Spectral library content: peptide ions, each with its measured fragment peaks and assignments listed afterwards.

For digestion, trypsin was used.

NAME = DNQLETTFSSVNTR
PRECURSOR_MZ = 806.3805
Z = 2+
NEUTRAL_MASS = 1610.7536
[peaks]
103.123 : 1053
110.071 : 373
120.081 : 448 immonium F
129.102 : 9999
136.076 : 245
143.094 : 229
147.112 : 583
156.136 : 1482
171.122 : 455
174.160 : 6420
185.141 : 624
197.128 : 202
201.134 : 1302
203.101 : 193
230.082 : 967
242.173 : 781
247.104 : 480
256.178 : 181
276.167 : 162 y2
300.163 : 232
323.098 : 319
341.118 : 767
358.136 : 1727 b3
367.171 : 565
390.210 : 462 y3
426.198 : 322
427.278 : 405
454.196 : 189 b4-NH3
471.225 : 762 b4
576.313 : 699 y5
640.318 : 538
658.328 : 385
663.342 : 1681 y6
668.320 : 1119
686.329 : 884
714.323 : 1163
732.338 : 492
770.456 : 901
810.411 : 2020 y7
895.451 : 359
911.461 : 2191 y8
1012.507 : 4150 y9
1078.016 : 343
1123.539 : 1148 y10-H2O
1141.550 : 4782 y10
1254.634 : 2184 y11
1330.647 : 326
1364.670 : 465
1422.675 : 553
1440.677 : 837
1458.705 : 667
1575.749 : 845
1611.800 : 3574
2172.041 : 1058
Estimated probability: 99%

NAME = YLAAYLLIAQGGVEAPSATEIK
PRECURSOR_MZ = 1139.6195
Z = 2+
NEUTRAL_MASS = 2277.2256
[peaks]
110.071 : 386
120.080 : 493
129.103 : 1705 y1-H2O
136.075 : 1197 immonium Y
147.113 : 536 y1
159.088 : 374
174.159 : 1427
249.160 : 834 a2
256.155 : 658
260.182 : 853
277.155 : 1600 b2
306.145 : 1106 internal-AAY
348.192 : 2734 b3
374.207 : 483
390.237 : 1205 internal-YLL
395.198 : 455
419.229 : 3171 b4
461.276 : 1416 internal-AYLL
469.209 : 596
490.286 : 1276 y4
504.319 : 824
511.251 : 670
532.314 : 3506
537.271 : 1064
542.258 : 418
554.298 : 1335 a5
561.324 : 642 y5
574.360 : 1106
579.316 : 484
582.293 : 2380 b5
599.312 : 1248
624.328 : 1144
645.392 : 3718
650.356 : 1451
667.387 : 1431
695.378 : 4836 b6
716.439 : 674
727.397 : 821 y7-H2O
737.428 : 1132
745.408 : 9999 y7
758.482 : 884
763.445 : 1122
766.413 : 1200
780.473 : 909
808.461 : 4087 b7
816.446 : 4206 y8
879.492 : 1080
921.551 : 1164 b8
927.477 : 744 y9-H2O
945.489 : 2929 y9
968.438 : 623
973.583 : 1410
1012.478 : 555
1044.554 : 991 y10
1101.575 : 2778 y11
1158.600 : 7763 y12
1269.635 : 3152 y13-NH3
1286.659 : 2946 y13
1322.660 : 751
1339.685 : 646 y14-H2O
1357.693 : 9242 y14
1470.783 : 4489 y15
1583.871 : 2456 y16
1696.956 : 707 y17
Estimated probability: 99%

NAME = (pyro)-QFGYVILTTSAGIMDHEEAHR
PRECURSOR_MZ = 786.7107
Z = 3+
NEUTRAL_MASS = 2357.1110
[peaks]
102.055 : 256 immonium E
110.071 : 423 immonium H
120.081 : 986 immonium F
130.076 : 496
136.075 : 9999 immonium Y
143.103 : 281
147.113 : 466
159.088 : 654
171.094 : 510
175.119 : 1222 y1
187.136 : 524
193.097 : 1495
197.128 : 385
199.180 : 815
201.123 : 222
229.130 : 460
231.115 : 249 a2
235.133 : 374
254.131 : 348
272.136 : 419
284.125 : 305
298.178 : 244
300.156 : 573
312.179 : 359 y2
320.163 : 267 internal-GYV
375.224 : 606
383.218 : 608 y3
415.182 : 622
451.201 : 4753 a4
479.192 : 3859 b4
528.268 : 2082
550.264 : 1725 a5
553.413 : 1060
578.260 : 2802 b5
631.294 : 483
641.320 : 814
649.305 : 1306
667.310 : 1647
676.800 : 1065 y12++
677.300 : 2383
685.315 : 680
695.302 : 1711
777.848 : 1857 y14++
778.355 : 5839 y6
795.402 : 435
893.382 : 1869 y7
1023.490 : 660
1024.424 : 3757 y8
1137.528 : 864 y9
1194.533 : 4600 y10
1265.576 : 1471 y11
1265.586 : 884
1352.605 : 1299 y12
1453.650 : 2783 y13
1510.901 : 1822
1519.697 : 648
1537.714 : 806
1554.723 : 574 y14
1650.792 : 787
1667.781 : 4731 y15
1781.870 : 4152
1880.940 : 1249
Estimated probability: 99%

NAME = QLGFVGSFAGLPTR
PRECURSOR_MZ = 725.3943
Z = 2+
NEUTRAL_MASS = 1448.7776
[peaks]
102.055 : 1383
110.071 : 5727
120.081 : 3232 immonium F
129.094 : 1141
133.061 : 709
169.084 : 506
187.107 : 548
197.130 : 853
214.156 : 1188 a2
215.124 : 567
230.114 : 9999
242.149 : 757 b2
299.179 : 643
349.153 : 651
367.173 : 558
373.220 : 917 y3
394.136 : 1021
401.218 : 863
409.219 : 602
412.157 : 1332
429.209 : 610 b4-NH3
437.216 : 988
480.221 : 771
526.321 : 778
551.257 : 1991
590.268 : 693
614.357 : 664 y6
636.258 : 1393
639.423 : 883
661.321 : 1067
664.344 : 1927
666.272 : 1257
673.405 : 712
707.351 : 510
722.461 : 605
740.471 : 602
761.411 : 907
765.352 : 1910
779.368 : 8140
786.495 : 510
835.553 : 551
848.471 : 1180 y8
850.435 : 1829
861.411 : 856
878.435 : 6572
899.571 : 569
905.484 : 5873 y9
921.549 : 534
982.616 : 741
991.532 : 1531
1000.611 : 626
1004.552 : 2575 y10
1106.633 : 971
1106.638 : 1114
1137.665 : 595
1151.617 : 782 y11
1208.643 : 3715 y12
1219.711 : 2088
1366.788 : 1548
1431.778 : 2064
1605.887 : 684
1777.921 : 1279
1888.969 : 644
1906.968 : 1008
Estimated probability: 99%